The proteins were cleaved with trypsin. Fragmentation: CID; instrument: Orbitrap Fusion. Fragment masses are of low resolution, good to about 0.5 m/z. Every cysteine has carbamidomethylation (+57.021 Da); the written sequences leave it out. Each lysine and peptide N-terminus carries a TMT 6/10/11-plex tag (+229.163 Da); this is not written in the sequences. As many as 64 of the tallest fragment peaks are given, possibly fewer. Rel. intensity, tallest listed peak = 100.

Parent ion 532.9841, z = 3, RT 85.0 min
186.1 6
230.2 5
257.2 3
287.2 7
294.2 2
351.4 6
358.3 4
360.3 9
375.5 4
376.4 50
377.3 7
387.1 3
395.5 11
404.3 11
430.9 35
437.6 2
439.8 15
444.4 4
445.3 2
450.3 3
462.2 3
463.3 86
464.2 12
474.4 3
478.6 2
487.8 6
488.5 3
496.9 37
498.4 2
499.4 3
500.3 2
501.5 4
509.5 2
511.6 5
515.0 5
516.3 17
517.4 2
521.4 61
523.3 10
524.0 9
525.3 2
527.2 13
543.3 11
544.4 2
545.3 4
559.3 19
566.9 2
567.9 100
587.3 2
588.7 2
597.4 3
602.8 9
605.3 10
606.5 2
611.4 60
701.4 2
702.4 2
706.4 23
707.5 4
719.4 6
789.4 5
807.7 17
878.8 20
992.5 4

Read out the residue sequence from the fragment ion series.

The precursor at m/z 532.9841, charge 3+, has a neutral mass of 1595.930 Da.

y series, C-terminal residue first, counted from water plus a proton (19.018):
y1 376.4: +357.4 = K(+229.16)
y2 463.3: +86.9 = S
y4 605.3: +142.0 = a gap consistent with A + A
y5 719.4: +114.1 = N
Step from the final y ion to the whole peptide (MH+): 877.5 = a stretch that the mass alone does not identify

b ladder, starting at 1.007 for a proton, read from the N-terminus:
b2 444.4: +443.4 = a gap, perhaps D + V, or L/I + T, after taking off the terminal +229.16
b3 543.3: +98.9 = V
b4 706.4: +163.1 = Y
b5 807.7: +101.3 = T
b7 992.5: +184.8 = a gap, perhaps A + N, or G + Q

Between the cleavages of b 807.7 and y 719.4, by the precursor mass: 70.8 = A

These singly charged ions give only part of the sequence: [443.4]VYTAN[142.0]SK.

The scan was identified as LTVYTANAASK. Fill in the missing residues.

(tmt)-LT weighs 443.295, for the gap of 443.4.
AA weighs 142.074, for the gap of 142.0.
Total: 1595.929 Da calculated, 1595.930 Da from the precursor.

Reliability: confident, 99%
Fragment assignments: 567.9 b9++ | 463.3 y2 | 611.4 b10++ | 376.4 y1 | 496.9 b7++ | 430.9 b6-H2O++ | 706.4 b4 | 807.7 b5 | 516.3 y3-H2O | 439.8 b6++ | 527.2 parent-H2O+++ | 464.2 y2 isotope | 543.3 b3 | 404.3 b5++ | 395.5 b5-H2O++ or y6++ | 523.3 b8-H2O++ | 605.3 y4 | 360.3 y5++ | 377.3 y1 isotope | 487.8 b7-H2O++ | 719.4 y5 | 789.4 b5-H2O | 992.5 b7 | 707.5 b4 isotope | 444.4 b2 | 358.3 y1-H2O | 587.3 y4-H2O | 517.4 y3-H2O isotope | 606.5 y4 isotope | 544.4 b3 isotope